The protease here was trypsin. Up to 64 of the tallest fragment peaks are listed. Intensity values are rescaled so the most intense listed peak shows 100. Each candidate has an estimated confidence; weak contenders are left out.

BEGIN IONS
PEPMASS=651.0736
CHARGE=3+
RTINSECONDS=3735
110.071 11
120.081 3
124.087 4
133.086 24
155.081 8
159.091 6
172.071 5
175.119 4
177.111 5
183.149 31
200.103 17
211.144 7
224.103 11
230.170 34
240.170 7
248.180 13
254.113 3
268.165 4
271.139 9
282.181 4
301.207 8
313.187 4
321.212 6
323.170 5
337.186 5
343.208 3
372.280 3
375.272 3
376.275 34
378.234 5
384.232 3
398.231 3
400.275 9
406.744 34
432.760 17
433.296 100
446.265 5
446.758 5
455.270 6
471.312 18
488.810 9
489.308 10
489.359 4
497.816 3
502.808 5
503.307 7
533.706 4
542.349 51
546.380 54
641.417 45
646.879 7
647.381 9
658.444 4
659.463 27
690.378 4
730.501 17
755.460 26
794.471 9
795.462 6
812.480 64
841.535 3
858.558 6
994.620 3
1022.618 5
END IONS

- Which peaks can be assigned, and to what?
  int(GP) at 155.081 | int(NG) at 172.071 | int(PI-CO) at 183.149 | int(AQ) at 200.103 | int(PI) at 211.144 | intact tag at 230.170 | int(GPI) at 268.165 | int(VNG) at 271.139 | int(PIA) at 282.181 | b1 at 301.207 | int(IAQ) at 313.187 | a2 at 372.280 | y1 at 376.275 | b2 at 400.275 | y2 at 433.296 | b3 at 471.312 | b4 at 542.349 | y3 at 546.380 | b5 at 641.417 | y4 at 659.463 | y5 at 730.501 | b6 at 755.460 | b7-H2O at 794.471 | b7-NH3 at 795.462 | b7 at 812.480 | y6-NH3 at 841.535 | y6 at 858.558 | a9 at 994.620 | b9 at 1022.618

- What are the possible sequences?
  [TMT6plex]-AVAAVNGPIAQALIGK[TMT6plex], probability 99%